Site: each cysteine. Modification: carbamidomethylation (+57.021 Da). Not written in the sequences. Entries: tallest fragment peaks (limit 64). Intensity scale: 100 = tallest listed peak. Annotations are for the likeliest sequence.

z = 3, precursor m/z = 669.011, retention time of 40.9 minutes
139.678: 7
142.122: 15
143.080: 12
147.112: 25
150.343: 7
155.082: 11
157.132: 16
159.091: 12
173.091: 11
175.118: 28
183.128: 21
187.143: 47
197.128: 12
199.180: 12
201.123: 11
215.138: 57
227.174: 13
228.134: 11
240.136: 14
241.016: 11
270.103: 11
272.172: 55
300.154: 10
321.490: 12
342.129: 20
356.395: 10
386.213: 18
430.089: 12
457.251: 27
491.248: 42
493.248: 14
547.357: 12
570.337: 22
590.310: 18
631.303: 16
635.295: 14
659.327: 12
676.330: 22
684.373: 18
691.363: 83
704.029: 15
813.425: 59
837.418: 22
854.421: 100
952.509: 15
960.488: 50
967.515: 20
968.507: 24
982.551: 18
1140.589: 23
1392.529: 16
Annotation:
ion	m/z
y1	175.118
y2	272.172
y3	386.213
y4	457.251
y5	570.337
y6	684.373
y7	813.425
y8	960.488
b6	676.330
First choice: TPNSYILQQFENLANPR - secure
Molecular formula: C89H137N25O28
Theoretical neutral mass: 2004.0065 Da

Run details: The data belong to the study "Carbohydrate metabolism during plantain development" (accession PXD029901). The sample analysed here came from Musa AAB Group. Sample details: material: fruit pulp; extract: phenol extraction, ammonium acetate precipitation, tryptic digest. Proteins were cut into peptides with trypsin. Acquired on Q Exactive.